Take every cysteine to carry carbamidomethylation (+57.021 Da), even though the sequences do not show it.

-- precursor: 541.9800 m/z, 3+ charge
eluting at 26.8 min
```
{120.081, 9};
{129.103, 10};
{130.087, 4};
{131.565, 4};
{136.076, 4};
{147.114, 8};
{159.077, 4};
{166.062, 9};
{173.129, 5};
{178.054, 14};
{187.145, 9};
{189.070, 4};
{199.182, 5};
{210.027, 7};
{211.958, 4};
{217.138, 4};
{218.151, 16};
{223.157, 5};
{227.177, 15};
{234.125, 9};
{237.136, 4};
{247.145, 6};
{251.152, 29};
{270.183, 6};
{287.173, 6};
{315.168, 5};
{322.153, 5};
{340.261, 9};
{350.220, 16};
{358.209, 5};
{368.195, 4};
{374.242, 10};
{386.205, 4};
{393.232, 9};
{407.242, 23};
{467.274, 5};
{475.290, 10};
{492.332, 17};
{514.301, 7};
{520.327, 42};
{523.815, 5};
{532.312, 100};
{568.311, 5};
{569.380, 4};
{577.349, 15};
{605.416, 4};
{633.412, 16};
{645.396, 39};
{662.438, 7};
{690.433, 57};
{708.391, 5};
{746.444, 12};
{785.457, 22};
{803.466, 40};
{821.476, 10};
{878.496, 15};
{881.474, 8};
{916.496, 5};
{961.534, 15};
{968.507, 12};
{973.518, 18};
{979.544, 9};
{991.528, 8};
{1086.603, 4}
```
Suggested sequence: IHVGIIGMGTIGTGVAK, high, 99%
PTMs: none; Chemical formula: C72H126N20O20S; Mass error: +0.2 ppm; Cleavages seen: 14 of 16; Protein's organism: Kuenenia stuttgartiensis; Precursor neutral mass: 1622.918 Da; Residues whose order the peaks leave open: I1-H2, G14-V15
Labelled peaks:
147.114 → y1
218.151 → y2
374.242 → y4
475.290 → y5
532.312 → y6
645.396 → y7
746.444 → y8
803.466 → y9
991.528 → y11
251.152 → b2
350.220 → b3
407.242 → b4
520.327 → b5
633.412 → b6
690.433 → b7
821.476 → b8
878.496 → b9
979.544 → b10
129.103 → y1-H2O
130.087 → y1-NH3
514.301 → y6-H2O
785.457 → y9-H2O
393.232 → y9-H2O 2+
916.496 → y10-H2O
973.518 → y11-H2O
1086.603 → y12-H2O
961.534 → b10-H2O
223.157 → a2
492.332 → a5
605.416 → a6
662.438 → a7
159.077 → internal-GT
189.070 → internal-GM
199.182 → internal-II-CO
227.177 → internal-II
237.136 → internal-HV
270.183 → internal-VGI
315.168 → internal-GTGV

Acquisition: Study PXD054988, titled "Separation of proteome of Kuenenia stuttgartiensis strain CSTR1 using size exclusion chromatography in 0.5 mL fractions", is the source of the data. The sample analysed here came from Candidatus Kuenenia stuttgartensis. Proteolytic enzyme: trypsin. Instrument: Orbitrap Fusion, HCD.